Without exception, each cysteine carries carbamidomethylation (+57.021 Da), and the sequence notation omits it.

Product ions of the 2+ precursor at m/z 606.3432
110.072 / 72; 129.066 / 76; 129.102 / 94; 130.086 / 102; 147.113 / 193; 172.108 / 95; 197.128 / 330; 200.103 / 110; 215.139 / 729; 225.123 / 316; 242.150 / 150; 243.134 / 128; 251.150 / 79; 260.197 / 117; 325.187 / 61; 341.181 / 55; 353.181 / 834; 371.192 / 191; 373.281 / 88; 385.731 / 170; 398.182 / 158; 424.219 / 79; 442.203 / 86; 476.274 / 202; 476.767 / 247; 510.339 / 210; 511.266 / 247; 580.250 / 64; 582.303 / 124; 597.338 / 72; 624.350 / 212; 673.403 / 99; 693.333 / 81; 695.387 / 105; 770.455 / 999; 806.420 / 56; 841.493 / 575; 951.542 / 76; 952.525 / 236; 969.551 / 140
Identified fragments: 147.113 [y1 +K], 260.197 [y2 +L], 373.281 [y3 +L], 510.339 [y4 +H], 673.403 [y5 +Y], 770.455 [y6 +P], 385.731 [y6(2+)], 841.493 [y7 +A], 969.551 [y8 +Q], 243.134 [b2 +EL], 371.192 [b3 +Q], 129.102 [y1-H2O], 130.086 [y1-NH3], 952.525 [y8-NH3], 476.767 [y8-NH3(2+)], 225.123 [b2-H2O], 353.181 [b3-H2O], 424.219 [b4-H2O], 215.139 [a2], 597.338 [p-H2O(2+)], 172.108 [internal-QA-CO], 200.103 [internal-QA], 242.150 [internal-LQ], 251.150 [internal-HL], 398.182 [internal-PYH], 511.266 [internal-PYHL], 624.350 [internal-PYHLL], 110.072 [Imm-H]
Candidate: ELQAPYHLLK
Probability: 99%
Mods: none
Formula: C57H90N14O15
Theoretical neutral mass: 1210.6710 Da
Share of listed intensity explained: 84%
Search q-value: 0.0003
Protein's organism: Phaffia rhodozyma
Observed mass: 1210.672 Da
Order taken from the database: E1-L2

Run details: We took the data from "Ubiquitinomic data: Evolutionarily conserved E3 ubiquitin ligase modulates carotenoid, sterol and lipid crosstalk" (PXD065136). Sample organism: Phaffia rhodozyma. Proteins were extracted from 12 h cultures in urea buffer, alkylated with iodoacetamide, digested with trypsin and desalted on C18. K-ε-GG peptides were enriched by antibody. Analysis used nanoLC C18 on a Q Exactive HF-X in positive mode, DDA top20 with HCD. Sample conditions: strain: CBS 6938; material: cells; time: 12 h culture; extract: K-ε-GG ubiquitin remnant peptide enrichment. Proteins were proteolysed with trypsin. Run on Q Exactive HF-X, fragmented with HCD.